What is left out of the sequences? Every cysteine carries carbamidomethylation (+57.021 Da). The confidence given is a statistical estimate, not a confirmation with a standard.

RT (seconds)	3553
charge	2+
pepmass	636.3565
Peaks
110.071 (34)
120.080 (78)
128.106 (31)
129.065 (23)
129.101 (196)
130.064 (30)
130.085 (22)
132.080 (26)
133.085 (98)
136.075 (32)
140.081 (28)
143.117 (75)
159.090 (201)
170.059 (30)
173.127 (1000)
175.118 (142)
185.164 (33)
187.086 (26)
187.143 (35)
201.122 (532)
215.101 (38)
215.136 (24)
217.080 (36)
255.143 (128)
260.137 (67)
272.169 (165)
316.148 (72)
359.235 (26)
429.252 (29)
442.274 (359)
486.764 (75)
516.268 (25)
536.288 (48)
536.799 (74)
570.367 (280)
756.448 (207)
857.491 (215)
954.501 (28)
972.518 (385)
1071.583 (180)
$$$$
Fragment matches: 175.12 = y1 | 272.17 = y2 | 442.27 = y4 | 570.37 = y5 | 756.45 = y6 | 857.49 = y7 | 429.25 = y7 2+ | 972.52 = y8 | 486.76 = y8 2+ | 1071.58 = y9 | 201.12 = b2 | 516.27 = b5 | 255.14 = y2-NH3 | 954.50 = y8-H2O | 173.13 = a2 | 215.10 = internal VD | 217.08 = internal DT | 316.15 = internal VDT | 159.09 = immonium W
Putative IDs:
1) SLVDTWKGLPR - 0.99
Modifications: none
Elemental formula: C58H94N16O16
Theoretical neutral mass: 1270.7034 Da
Error: -3.9 ppm
Cleavages seen: 8 of 10
Protein: DUF349 domain-containing protein (SCO1511, Q8CK26)
Residues: 150-160
Precursor neutral mass: 1270.698 Da

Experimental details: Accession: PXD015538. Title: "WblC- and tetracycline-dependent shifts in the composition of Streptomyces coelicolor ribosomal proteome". The origin of the sample is Streptomyces coelicolor A3(2). Recorded for this sample: strain: A3(2); material: 70S ribosome fraction; genotype: wblC deletion mutant; treatment: tetracycline; dose: 0.25 µg/ml; time: 2 h. The protein sample was treated with trypsin for digestion. Acquired on Q Exactive with HCD.